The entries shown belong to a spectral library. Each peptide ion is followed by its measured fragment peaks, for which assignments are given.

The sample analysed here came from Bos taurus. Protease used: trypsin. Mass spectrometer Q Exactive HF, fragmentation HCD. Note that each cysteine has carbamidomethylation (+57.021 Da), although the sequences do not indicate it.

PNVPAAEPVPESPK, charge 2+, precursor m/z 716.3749
  (110.07,4)
  (129.10,7) [y1-H2O]
  (147.11,8) [y1]
  (167.08,4)
  (169.10,4) [int. PA]
  (175.12,17)
  (184.11,7) [a2]
  (186.12,4)
  (204.13,3)
  (212.10,100) [b2]
  (218.15,4)
  (240.13,4) [int. PAA]
  (244.16,6) [y2]
  (248.16,5)
  (258.12,5)
  (260.20,4)
  (266.15,3)
  (268.17,4) [int. VPA]
  (272.17,6)
  (283.18,5) [a3]
  (311.17,27) [b3]
  (314.13,3)
  (331.20,5) [y3]
  (344.15,8)
  (347.18,2)
  (357.21,12)
  (361.24,4)
  (367.18,3)
  (369.18,8) [int. PAAE]
  (371.21,5)
  (429.23,4)
  (442.30,3)
  (457.23,8)
  (460.28,3)
  (470.30,4)
  (488.30,3)
  (557.29,33) [y5]
  (561.30,5) [y11²⁺]
  (565.30,7) [int. PAAEPV]
  (614.35,3)
  (651.36,7)
  (698.33,3)
  (699.32,2)
  (699.43,3)
  (700.36,2)
  (707.88,2)
  (708.38,8)
  (753.41,21) [y7]
  (782.43,2)
  (791.39,2)
  (864.44,3) [y8-H2O]
  (878.42,4)
  (882.45,4) [y8]
  (889.46,2)
  (904.48,6)
  (917.47,4)
  (953.49,6) [y9]
  (1017.55,4)
  (1024.52,7) [y10]
  (1121.58,57) [y11]
  (1160.53,3)
  (1220.65,4) [y12]
  (1230.62,4)
  (1258.67,6)
Reliability: confident

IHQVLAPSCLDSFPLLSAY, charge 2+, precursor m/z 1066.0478
  (110.07,6) [imm(H)]
  (120.08,16) [imm(F)]
  (159.08,9) [int. SA]
  (166.06,6)
  (182.08,21) [y1]
  (183.12,5)
  (183.15,39) [int. PL-CO]
  (201.12,6) [int. LS]
  (211.14,56) [int. PL]
  (227.48,5)
  (228.13,5) [int. QV]
  (251.15,23) [b2]
  (253.12,17) [y2]
  (254.15,10)
  (266.12,8) [int. HQ]
  (324.23,24) [int. PLL]
  (340.15,7) [y3]
  (341.22,5) [int. QVL]
  (345.12,5) [int. PSC]
  (351.20,9)
  (365.19,5) [int. HQV]
  (379.21,32) [b3]
  (393.25,18)
  (411.26,14) [int. PLLS]
  (453.23,7) [y4]
  (458.21,7) [int. PSCL]
  (464.29,8)
  (478.28,36) [b4]
  (482.30,10) [int. PLLSA]
  (549.31,17)
  (563.36,5)
  (573.23,33) [int. PSCLD]
  (591.36,37) [b5]
  (634.41,8) [a6]
  (642.25,10)
  (644.27,7)
  (645.37,9) [b6-NH3]
  (652.32,14) [b12-H2O²⁺]
  (660.26,9) [int. PSCLDS]
  (661.33,12) [b12²⁺]
  (662.40,100) [b6]
  (663.38,56)
  (664.37,14)
  (669.32,6)
  (725.86,12) [b13-H2O²⁺]
  (734.86,7) [b13²⁺]
  (761.32,5)
  (779.33,8)
  (783.39,7) [b14²⁺]
  (789.32,12)
  (807.33,13)
  (1006.51,9) [b9]
  (1017.46,7)
  (1119.59,7)
  (1234.62,11) [b11]
  (1303.64,15) [b12-H2O]
  (1321.65,14) [b12]
  (1405.84,6)
  (1406.85,6)
  (1440.72,11) [a13]
  (1450.71,27) [b13-H2O]
  (1452.69,6)
  (1468.72,50) [b13]
  (1678.86,9) [b15]
Reliability: confident

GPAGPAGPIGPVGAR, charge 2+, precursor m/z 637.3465
  (110.07,16)
  (112.11,8)
  (127.09,15) [a2]
  (129.10,32)
  (136.08,23)
  (155.08,25) [b2]
  (169.10,5)
  (175.12,30) [y1]
  (183.15,10)
  (199.18,7)
  (200.14,7)
  (201.12,5)
  (208.11,8) [b3-H2O]
  (211.18,23)
  (212.10,9)
  (215.14,5)
  (217.08,6)
  (226.12,19) [b3]
  (227.07,11)
  (242.19,11)
  (245.08,46)
  (249.16,12)
  (255.14,7) [a4]
  (277.15,10)
  (283.14,15) [b4]
  (303.18,7) [y3]
  (312.15,6)
  (340.15,8)
  (358.16,40)
  (451.23,7) [b6]
  (459.28,12)
  (473.23,16)
  (475.22,5)
  (493.23,8)
  (496.29,23) [y11²⁺]
  (499.30,7) [y5]
  (508.26,6) [b7]
  (513.31,100)
  (515.82,15)
  (521.22,9)
  (524.80,8) [y12²⁺]
  (542.27,6)
  (556.32,19) [y6]
  (628.85,8) [precursor-NH3²⁺]
  (641.41,68)
  (746.38,6)
  (754.49,70)
  (766.45,34) [y8]
  (817.44,8)
  (823.48,44) [y9]
  (826.46,5)
  (854.45,7) [b11-H2O]
  (894.51,15) [y10]
  (917.55,38)
  (918.58,14)
  (955.59,6)
  (956.51,16)
  (991.56,33) [y11]
  (1015.53,17)
  (1030.65,8)
  (1036.44,28)
  (1047.46,8)
  (1048.60,17) [y12]
  (1119.62,20) [y13]
Reliability: probable

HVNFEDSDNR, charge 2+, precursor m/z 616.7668
  (110.07,74) [imm(H)]
  (110.71,4)
  (129.10,4)
  (138.07,4)
  (147.11,8)
  (158.09,4) [y1-NH3]
  (164.12,11)
  (166.05,5)
  (175.12,34) [y1]
  (183.08,18)
  (192.11,4)
  (200.10,25)
  (209.14,100) [a2]
  (212.10,3)
  (213.16,5)
  (215.14,8)
  (230.12,4)
  (237.13,52) [b2]
  (240.10,6)
  (244.09,4)
  (258.11,6)
  (272.14,7) [y2-NH3]
  (276.17,5)
  (287.13,3)
  (289.16,50) [y2]
  (328.16,4)
  (333.17,14) [b3-H2O]
  (351.17,5) [b3]
  (369.14,4)
  (387.13,4)
  (387.20,5)
  (404.23,7)
  (491.22,22) [y4]
  (507.74,9)
  (533.27,15)
  (571.77,4)
  (572.28,4)
  (599.36,3)
  (606.25,11) [y5]
  (607.81,5)
  (608.26,3) [precursor-NH3²⁺]
  (619.32,4)
  (644.30,3)
  (662.31,22)
  (735.29,9) [y6]
  (742.31,4) [b6]
  (747.42,3)
  (773.38,5)
  (775.39,27)
  (882.36,19) [y7]
  (886.42,4)
  (904.44,27)
  (944.37,6) [b8]
  (978.39,3) [y8-H2O]
  (979.37,18) [y8-NH3]
  (990.51,5)
  (996.40,97) [y8]
  (1014.48,6)
  (1015.47,16)
  (1032.49,44)
  (1078.44,3) [y9-NH3]
  (1095.47,42) [y9]
  (1106.43,6)
  (1143.52,6)
Reliability: confident